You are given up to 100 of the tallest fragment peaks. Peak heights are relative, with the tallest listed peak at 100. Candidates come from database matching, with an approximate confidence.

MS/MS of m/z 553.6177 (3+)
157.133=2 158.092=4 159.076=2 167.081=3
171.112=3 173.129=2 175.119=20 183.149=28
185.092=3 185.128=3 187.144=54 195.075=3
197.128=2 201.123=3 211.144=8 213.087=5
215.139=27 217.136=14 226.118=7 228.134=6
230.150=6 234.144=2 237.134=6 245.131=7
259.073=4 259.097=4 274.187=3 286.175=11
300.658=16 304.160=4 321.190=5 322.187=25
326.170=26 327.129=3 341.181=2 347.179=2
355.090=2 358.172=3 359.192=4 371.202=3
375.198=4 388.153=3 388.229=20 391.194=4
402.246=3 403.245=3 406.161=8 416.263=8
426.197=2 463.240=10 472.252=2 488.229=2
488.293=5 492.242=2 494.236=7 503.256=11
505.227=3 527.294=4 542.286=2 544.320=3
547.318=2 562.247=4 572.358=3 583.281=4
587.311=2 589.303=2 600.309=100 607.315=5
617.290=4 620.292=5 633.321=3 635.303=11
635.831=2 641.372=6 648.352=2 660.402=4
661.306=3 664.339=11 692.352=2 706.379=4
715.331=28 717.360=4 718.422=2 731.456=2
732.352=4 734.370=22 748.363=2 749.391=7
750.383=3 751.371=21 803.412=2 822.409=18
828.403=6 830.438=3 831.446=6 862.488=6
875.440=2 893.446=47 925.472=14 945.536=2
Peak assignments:
  175.119 y(1)
  274.187 y(2)
  388.229 y(3)
  503.256 y(4)
  600.309 y(5)
  300.658 y(5)^2
  715.331 y(6)
  358.172 y(6)^2
  925.472 y(8)
  463.240 y(8)^2
  230.150 b(2)
  359.192 b(3)
  488.229 b(4)
  635.303 b(5)
  734.370 b(6)
  158.092 y(1)-NH3
  371.202 y(3)-NH3
  583.281 y(5)-NH3
  341.181 b(3)-H2O
  617.290 b(5)-H2O
  706.379 a(6)
  326.170 PID internal
  327.129 PDN internal
  406.161 EEF internal
  426.197 PDNV internal
  505.227 EEFV internal
Candidate: TKEEFVPIDPDNVR (prob. 0.99)
PTMs: none | Monoisotopic mass: 1657.8312 Da | Mass error: +0.1 ppm | Source protein: Cysteine--tRNA ligase (cysS, Q5LRJ6) | Taxon: Ruegeria pomeroyi
Likely interfering peptide: TLAASGIGDFR [z=2] - b(2) 215.139, b(3) 286.175, y(2) 322.187, y(4) 494.236, y(5) 607.315, y(6) 664.339, y(7) 751.371, y(8) 822.409, y(9) 893.446

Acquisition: Organisms in this study: Alteromonas macleodii and Ruegeria pomeroyi DSS-3. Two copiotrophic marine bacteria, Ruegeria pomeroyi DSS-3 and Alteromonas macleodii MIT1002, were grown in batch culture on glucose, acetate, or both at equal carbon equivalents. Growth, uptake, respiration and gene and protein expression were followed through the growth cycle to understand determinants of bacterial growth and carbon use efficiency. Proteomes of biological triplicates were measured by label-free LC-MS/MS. Recorded for this sample: strain: DSS-3; material: cells; medium: acetate. The proteins had been digested by trypsin. These spectra were measured on Orbitrap Fusion.